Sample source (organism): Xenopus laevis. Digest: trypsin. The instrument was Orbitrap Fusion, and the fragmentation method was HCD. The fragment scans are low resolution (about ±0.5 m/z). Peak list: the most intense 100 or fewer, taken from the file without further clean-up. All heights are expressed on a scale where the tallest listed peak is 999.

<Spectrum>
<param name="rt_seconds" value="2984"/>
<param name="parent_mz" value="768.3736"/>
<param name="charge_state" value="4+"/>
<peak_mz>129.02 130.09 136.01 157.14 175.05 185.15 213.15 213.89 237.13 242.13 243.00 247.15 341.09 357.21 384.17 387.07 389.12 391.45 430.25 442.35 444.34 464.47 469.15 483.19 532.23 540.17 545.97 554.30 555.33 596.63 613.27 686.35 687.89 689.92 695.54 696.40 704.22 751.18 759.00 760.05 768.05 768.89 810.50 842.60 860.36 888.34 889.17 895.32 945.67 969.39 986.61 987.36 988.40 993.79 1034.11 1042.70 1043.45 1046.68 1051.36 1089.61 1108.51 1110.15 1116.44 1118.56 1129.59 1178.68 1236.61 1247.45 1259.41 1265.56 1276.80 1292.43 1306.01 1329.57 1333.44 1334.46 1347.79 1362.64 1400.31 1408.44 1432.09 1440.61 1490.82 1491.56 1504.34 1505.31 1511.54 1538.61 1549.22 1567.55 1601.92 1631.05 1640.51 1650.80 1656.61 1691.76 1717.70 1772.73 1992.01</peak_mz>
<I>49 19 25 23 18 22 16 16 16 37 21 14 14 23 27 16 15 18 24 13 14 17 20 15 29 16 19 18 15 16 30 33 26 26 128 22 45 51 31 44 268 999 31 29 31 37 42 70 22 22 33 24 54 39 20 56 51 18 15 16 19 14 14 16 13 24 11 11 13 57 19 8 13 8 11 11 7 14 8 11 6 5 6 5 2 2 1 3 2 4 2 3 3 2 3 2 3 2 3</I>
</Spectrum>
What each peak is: 430.25 = y8²⁺, 988.40 = y9, 1116.44 = y10, 1247.45 = y11, 1691.76 = y15, 895.32 = y16²⁺, 945.67 = y17²⁺, 993.79 = y18²⁺, 1042.70 = y19²⁺, 695.54 = y19³⁺, 986.61 = y27³⁺, 185.15 = b2, 442.35 = b4, 888.34 = b8, 987.36 = b9, 129.02 = y1-H2O, 242.13 = y2-H2O, 387.07 = y4-NH3, 1306.01 = y24-H2O²⁺, 554.30 = b5-NH3, 1265.56 = b12-NH3, 157.14 = a2, 860.36 = a8
Plausible peptides:
* LAEKESTEVPPTPSDIEMKEPDENGSLK [99%]
Elemental formula: C130H212N32O51S
Mass error: -1.5 ppm
Explained intensity: 24%
Backbone bonds with an ion: 13 of 27
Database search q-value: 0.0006